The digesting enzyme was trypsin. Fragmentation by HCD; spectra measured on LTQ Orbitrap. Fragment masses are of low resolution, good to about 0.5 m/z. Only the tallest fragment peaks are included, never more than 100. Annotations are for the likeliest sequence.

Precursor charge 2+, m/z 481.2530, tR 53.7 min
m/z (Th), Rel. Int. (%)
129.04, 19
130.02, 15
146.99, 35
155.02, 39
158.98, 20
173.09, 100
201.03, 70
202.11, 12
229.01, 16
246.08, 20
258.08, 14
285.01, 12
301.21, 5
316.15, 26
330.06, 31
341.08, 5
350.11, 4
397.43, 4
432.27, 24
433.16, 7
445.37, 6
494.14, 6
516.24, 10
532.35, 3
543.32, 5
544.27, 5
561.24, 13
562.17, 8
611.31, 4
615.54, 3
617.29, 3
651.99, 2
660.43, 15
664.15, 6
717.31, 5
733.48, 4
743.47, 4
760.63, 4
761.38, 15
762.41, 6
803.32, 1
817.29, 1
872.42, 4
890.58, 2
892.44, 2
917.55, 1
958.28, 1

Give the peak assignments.
173.09 is a_2, 201.03 is b_2, 146.99 is y_1, 432.27 is y_3, 246.08 is y_2, 158.98 is imm W, 129.04 is y_1-H2O, 229.01 is y_2-NH3, 660.43 is y_5, 761.38 is y_6, 561.24 is y_4, 285.01 is b_3-NH3, 433.16 is y_3 M+1, 762.41 is y_6 M+1, 543.32 is y_4-H2O, 743.47 is y_6-H2O, 872.42 is y_7-H2O

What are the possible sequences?
1. AETVEWVK [high, 99%]

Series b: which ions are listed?
b2.

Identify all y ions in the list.
y1, y2, y3, y4, y5 and y6.